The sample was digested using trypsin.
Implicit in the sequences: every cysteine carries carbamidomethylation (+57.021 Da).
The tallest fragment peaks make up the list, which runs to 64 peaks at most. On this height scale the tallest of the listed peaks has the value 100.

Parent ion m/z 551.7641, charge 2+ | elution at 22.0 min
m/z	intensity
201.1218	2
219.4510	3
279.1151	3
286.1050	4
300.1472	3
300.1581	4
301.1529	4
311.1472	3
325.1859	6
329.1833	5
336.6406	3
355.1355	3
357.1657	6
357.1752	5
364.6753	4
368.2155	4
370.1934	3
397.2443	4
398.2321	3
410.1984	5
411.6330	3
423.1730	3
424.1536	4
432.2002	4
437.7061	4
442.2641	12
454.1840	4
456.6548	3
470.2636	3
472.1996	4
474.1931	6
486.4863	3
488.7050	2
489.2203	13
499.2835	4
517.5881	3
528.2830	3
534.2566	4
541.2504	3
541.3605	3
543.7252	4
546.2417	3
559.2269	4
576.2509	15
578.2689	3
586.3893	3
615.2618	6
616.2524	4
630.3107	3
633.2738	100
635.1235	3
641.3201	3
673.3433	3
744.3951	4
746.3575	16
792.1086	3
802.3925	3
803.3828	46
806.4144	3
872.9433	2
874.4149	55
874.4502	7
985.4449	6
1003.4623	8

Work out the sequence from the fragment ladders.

A neutral mass of 1101.514 Da follows from the precursor at m/z 551.7641 with charge 2+.

y series, reading in from the C-terminus, initial value water plus a proton (19.018):
y 432.2002: +413.1824 = unidentified residues
y 489.2203: +57.0201 = G
y 576.2509: +87.0306 = S
y 633.2738: +57.0229 = G
y 746.3575: +113.0837 = L/I
y 803.3828: +57.0253 = G
y 874.4149: +71.0321 = A
y 1003.4623: +129.0474 = E
Beyond the last y ion, up to the whole peptide (MH+): 99.06 = V

Series: b; read from: N-terminus; start: a proton (1.007):
b 300.1581: +299.1508 = a gap consistent with L/I + W
b 357.1752: +57.0171 = G
b 470.2636: +113.0884 = L/I

These steps get as far as VEAGLGSG<gap 413.1824>, leaving the gaps open. Read L as L or I.

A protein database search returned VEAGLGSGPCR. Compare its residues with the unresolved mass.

PC[Carbamidomethyl]R weighs 413.185, for the gap of 413.1824.
The peptide's calculated mass is 1101.524 Da.

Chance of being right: 0.99
Peak labels: 432.2002 [y3] | 489.2203 [y4] | 576.2509 [y5] | 633.2738 [y6] | 746.3575 [y7] | 803.3828 [y8] | 874.4149 [y9] | 437.7061 [y9(2+)] | 1003.4623 [y10] | 300.1581 [b3] | 357.1752 [b4] | 470.2636 [b5] | 472.1996 [y4-17] | 559.2269 [y5-17] | 615.2618 [y6-18] | 616.2524 [y6-17] | 364.6753 [y7-18(2+)] | 985.4449 [y10-18] | 201.1218 [a2] | 442.2641 [a5]